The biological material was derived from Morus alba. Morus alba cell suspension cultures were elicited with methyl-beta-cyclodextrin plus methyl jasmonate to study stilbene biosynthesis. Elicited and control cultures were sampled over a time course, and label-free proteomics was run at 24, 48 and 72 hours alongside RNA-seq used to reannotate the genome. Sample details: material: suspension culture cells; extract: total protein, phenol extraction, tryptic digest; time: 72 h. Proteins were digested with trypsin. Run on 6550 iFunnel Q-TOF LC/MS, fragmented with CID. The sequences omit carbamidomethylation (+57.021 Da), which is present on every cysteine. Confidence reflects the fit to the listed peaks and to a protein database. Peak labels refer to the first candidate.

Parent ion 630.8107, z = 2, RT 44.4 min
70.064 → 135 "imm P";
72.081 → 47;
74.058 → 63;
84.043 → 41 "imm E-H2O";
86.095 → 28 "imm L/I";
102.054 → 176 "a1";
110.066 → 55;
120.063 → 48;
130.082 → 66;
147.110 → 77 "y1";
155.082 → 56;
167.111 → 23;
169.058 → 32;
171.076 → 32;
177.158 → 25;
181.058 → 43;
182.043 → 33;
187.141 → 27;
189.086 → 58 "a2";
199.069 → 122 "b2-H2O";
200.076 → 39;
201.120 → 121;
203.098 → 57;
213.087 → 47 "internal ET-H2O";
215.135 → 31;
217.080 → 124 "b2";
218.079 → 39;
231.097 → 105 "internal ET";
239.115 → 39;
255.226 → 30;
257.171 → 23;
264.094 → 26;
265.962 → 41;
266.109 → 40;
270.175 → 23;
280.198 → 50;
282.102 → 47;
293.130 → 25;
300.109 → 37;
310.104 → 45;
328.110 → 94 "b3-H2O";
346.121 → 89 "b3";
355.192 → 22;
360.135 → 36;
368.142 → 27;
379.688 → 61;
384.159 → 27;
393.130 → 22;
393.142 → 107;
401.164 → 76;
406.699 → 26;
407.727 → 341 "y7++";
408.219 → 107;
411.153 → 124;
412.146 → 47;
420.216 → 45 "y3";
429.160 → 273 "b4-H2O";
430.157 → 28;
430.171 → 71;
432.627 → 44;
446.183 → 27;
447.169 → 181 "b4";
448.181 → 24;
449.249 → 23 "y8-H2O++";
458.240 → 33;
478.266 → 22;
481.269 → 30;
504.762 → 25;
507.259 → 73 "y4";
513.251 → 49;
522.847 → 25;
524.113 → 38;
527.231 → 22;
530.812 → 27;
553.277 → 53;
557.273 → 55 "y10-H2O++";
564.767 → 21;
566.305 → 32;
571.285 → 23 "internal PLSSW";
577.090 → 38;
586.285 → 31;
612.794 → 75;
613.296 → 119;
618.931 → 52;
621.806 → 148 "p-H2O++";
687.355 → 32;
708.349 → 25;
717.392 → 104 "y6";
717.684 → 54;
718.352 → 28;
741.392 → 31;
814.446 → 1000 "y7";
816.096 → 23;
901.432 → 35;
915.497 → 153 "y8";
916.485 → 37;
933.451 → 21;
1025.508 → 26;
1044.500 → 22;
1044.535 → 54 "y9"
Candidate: ESETPPLSSWK
Match probability: 99%
Alternative assignments: none
PTMs: none | Elemental formula: C56H85N13O20 | Calculated mass: 1259.6034 Da | Matched intensity: 53% | Cleavages seen: 7 of 10 | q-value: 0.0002